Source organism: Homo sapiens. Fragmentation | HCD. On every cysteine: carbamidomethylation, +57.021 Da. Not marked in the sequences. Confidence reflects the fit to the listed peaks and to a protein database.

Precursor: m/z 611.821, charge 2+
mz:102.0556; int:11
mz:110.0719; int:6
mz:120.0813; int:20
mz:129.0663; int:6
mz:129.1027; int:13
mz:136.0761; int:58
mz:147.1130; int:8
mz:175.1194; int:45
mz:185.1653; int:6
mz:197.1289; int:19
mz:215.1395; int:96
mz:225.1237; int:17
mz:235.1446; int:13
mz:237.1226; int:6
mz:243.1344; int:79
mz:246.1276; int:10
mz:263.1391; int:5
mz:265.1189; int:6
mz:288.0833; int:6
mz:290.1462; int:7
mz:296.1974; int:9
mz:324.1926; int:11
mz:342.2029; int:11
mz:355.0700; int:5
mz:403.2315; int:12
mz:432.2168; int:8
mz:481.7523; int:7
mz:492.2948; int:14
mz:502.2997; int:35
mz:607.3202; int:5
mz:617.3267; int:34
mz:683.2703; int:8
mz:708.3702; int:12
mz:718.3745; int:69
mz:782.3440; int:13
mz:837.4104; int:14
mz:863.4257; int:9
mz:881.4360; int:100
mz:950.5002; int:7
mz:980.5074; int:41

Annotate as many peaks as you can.
881.4360 y7, 215.1395 a2, 243.1344 b2, 718.3745 y6, 136.0761 Imm-Y, 175.1194 y1, 980.5074 y8, 502.2997 y4, 617.3267 y5, 225.1237 b2-H2O, 235.1446 internal VY-CO, 403.2315 y3, 102.0556 a1, 342.2029 b3, 324.1926 b3-H2O, 863.4257 y7-H2O, 432.2168 y7-H2O++, 290.1462 y2, 481.7523 y8-H2O++, 265.1189 internal YT, 237.1226 internal YT-CO, 263.1391 internal VY

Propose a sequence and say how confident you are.
  ELVYTDVLDR (confidence 99%)